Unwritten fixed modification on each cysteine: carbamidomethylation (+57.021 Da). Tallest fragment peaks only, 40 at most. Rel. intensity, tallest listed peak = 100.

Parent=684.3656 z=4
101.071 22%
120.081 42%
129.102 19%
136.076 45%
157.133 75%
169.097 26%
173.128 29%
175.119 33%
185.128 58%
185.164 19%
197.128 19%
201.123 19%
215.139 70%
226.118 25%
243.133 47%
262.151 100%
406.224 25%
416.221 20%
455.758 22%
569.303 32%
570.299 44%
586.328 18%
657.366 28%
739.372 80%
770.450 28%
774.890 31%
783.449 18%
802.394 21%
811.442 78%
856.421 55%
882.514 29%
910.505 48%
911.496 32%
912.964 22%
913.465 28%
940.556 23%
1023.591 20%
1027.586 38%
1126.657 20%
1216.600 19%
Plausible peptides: {"SSRPAALQVLYAPQDAVLSSFRDSR": "90%"}
Mods: none; Elemental formula: C119H192N36O38; Monoisotopic mass: 2733.4198 Da; Mass error: +4.9 ppm; Matched intensity: 71%; Protein match: Sialoadhesin (SIGLEC1, Q9BZZ2); Species: Homo sapiens; Measured neutral mass: 2733.433 Da
Matched peaks:
101.071 → Imm-Q
120.081 → Imm-F
136.076 → Imm-Y
157.133 → internal AL-CO
169.097 → internal PA
173.128 → internal LS-CO
175.119 → y1
185.128 → internal AL
201.123 → internal LS
226.118 → internal PQ
262.151 → y2
406.224 → b8²⁺
455.758 → b9²⁺
569.303 → y10²⁺
570.299 → b6
739.372 → y13²⁺
774.890 → y14²⁺
783.449 → a8
811.442 → b8
856.421 → y15²⁺
882.514 → a9
910.505 → b9
912.964 → y16²⁺
913.465 → y16²⁺ isotope
1023.591 → b10

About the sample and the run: The sample under study is from Homo sapiens. Sample details: material: breast tumour tissue (FFPE) spiked with super-SILAC mix. The proteins were cleaved with trypsin. How were the ions fragmented? By HCD.